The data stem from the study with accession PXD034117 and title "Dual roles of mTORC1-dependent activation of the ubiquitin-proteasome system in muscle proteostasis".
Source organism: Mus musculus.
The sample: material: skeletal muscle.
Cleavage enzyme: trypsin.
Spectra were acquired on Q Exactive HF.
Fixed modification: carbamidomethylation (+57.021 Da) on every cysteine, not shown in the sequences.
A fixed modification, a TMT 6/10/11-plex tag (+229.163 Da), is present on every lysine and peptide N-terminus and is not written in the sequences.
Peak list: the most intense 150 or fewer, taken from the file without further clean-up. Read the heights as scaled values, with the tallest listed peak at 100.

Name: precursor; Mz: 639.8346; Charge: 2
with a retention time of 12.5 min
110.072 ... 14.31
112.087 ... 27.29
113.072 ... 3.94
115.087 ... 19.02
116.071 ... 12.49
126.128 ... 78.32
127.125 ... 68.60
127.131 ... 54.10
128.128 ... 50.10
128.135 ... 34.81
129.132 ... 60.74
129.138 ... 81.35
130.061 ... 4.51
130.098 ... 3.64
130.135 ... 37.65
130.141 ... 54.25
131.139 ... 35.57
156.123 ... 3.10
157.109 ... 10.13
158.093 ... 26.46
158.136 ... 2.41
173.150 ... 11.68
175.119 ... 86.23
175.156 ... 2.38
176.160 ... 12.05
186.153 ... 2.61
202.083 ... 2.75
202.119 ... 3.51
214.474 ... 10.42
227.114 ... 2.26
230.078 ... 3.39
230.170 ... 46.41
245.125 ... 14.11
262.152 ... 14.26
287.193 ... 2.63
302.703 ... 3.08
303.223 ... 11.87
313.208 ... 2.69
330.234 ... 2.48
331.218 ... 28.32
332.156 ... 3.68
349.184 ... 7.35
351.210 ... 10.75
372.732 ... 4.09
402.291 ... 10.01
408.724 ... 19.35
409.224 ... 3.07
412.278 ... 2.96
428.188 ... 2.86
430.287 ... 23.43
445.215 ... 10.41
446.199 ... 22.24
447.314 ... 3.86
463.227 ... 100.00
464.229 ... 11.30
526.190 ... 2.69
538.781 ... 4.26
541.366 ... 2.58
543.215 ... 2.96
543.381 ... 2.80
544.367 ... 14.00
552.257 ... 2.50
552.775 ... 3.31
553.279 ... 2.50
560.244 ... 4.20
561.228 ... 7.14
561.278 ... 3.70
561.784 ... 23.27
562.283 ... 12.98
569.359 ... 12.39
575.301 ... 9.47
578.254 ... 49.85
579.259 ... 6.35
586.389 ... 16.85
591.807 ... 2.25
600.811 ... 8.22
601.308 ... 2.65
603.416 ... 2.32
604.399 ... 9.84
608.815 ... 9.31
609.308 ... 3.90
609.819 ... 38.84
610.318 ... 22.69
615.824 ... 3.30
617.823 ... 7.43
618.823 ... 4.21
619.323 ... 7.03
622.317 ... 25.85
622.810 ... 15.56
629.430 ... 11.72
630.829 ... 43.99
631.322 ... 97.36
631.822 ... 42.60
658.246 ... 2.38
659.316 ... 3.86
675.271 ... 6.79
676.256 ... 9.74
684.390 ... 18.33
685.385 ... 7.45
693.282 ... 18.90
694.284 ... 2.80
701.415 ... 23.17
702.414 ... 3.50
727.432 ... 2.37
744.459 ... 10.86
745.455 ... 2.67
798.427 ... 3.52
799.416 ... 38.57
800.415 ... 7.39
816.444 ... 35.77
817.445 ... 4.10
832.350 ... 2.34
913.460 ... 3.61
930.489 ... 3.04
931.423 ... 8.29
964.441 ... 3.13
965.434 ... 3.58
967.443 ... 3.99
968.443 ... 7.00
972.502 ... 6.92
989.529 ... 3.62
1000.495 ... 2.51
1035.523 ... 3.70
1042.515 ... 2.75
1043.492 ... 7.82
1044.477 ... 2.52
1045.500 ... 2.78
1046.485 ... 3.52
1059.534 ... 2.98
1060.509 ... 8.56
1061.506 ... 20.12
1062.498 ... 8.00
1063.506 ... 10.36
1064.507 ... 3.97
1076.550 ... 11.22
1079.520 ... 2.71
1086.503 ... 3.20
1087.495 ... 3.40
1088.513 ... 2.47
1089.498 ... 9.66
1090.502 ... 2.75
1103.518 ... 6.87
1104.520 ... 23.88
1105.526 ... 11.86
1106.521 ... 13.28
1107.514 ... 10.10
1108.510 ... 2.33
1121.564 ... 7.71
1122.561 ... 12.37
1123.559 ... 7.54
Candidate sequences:
1. TVRN[+0.9840]DNSSR	0.99
Elemental formula: C47[13C]4H88N17[15N]O20
Calculated monoisotopic mass: 1277.6527 Da
Precursor error: +1.5 ppm
Explained intensity: 70%
Bonds covered: 8 of 8
Assigned peaks: y1 (175.119) | y2 (262.152) | y3 (349.184) | y4 (463.227) | y5 (578.254) | y6 (693.282) | b1 (331.218) | b2 (430.287) | b3 (586.389) | b4 (701.415) | b4²⁺ (351.210) | b5 (816.444) | b5²⁺ (408.724) | b6 (930.489) | b8²⁺ (552.775) | y1-H2O (157.109) | y1-NH3 (158.093) | y2-NH3 (245.125) | y3-NH3 (332.156) | y4-H2O (445.215) | y4-NH3 (446.199) | y5-H2O (560.244) | y5-NH3 (561.228) | y6-H2O (675.271) | y6-NH3 (676.256) | y7-NH3 (832.350) | y8-NH3 (931.423) | b2-H2O (412.278) | b3-NH3 (569.359) | b4-NH3 (684.390) | b5-H2O (798.427) | b5-NH3 (799.416) | b6-NH3 (913.460) | b7-NH3 (1000.495) | a1 (303.223) | a2 (402.291) | precursor-H2O²⁺ (630.829) | precursor-NH3²⁺ (631.322) | internal NS (202.083) | internal DN (230.078) | imm. R-NH3 (112.087) | tag ion (230.170) | reporter ion (126.128) | reporter ion (127.125) | reporter ion (127.131) | reporter ion (128.128) | reporter ion (128.135) | reporter ion (129.132) | reporter ion (129.138) | reporter ion (130.135) | reporter ion (130.141) | reporter ion (131.139) | b5²⁺ 13C (409.224) | y4 13C (464.229) | b8²⁺ 13C (553.279) | y5 13C (579.259) | precursor-NH3²⁺ 13C (631.822) | y6 13C (694.284) | b4 13C (702.414) | b5-NH3 13C (800.415) | b5 13C (817.445)